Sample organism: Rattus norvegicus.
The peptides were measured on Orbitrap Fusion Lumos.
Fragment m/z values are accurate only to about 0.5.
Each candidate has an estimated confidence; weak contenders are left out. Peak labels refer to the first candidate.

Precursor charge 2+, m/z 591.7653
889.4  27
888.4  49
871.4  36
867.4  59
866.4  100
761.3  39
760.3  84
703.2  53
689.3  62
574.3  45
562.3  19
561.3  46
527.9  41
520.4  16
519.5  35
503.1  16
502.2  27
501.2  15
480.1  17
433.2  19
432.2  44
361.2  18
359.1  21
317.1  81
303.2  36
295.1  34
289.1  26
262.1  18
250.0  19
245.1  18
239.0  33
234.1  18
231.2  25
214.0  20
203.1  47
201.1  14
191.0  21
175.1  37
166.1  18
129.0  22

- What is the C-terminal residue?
  Arginine, written R.

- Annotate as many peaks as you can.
  175.1 -> y_1 | 245.1 -> y_2-NH3 | 262.1 -> y_2 | 295.1 -> b_2 | 361.2 -> y_3 | 432.2 -> y_4 | 561.3 -> y_5 | 562.3 -> y_5 13C | 689.3 -> y_6 | 760.3 -> y_7 | 761.3 -> y_7 13C | 888.4 -> y_8 | 889.4 -> y_8 13C

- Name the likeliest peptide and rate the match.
  M[Oxidation]M[Oxidation]QAQEAVSR
Posterior probability: 0.99

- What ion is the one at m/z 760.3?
  m/z 760.3 represents y_7, namely the last 7 residues (AQEAVSR), charge 1+.

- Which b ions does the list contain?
  b2.

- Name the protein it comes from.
  Amyloid-beta A4 precursor protein-binding family A member 1 (Apba1, O35430), residues 485 to 494; the same sequence is also encoded elsewhere (other genes: 1).

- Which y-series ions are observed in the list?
  y1, y2, y3, y4, y5, y6, y7 and y8.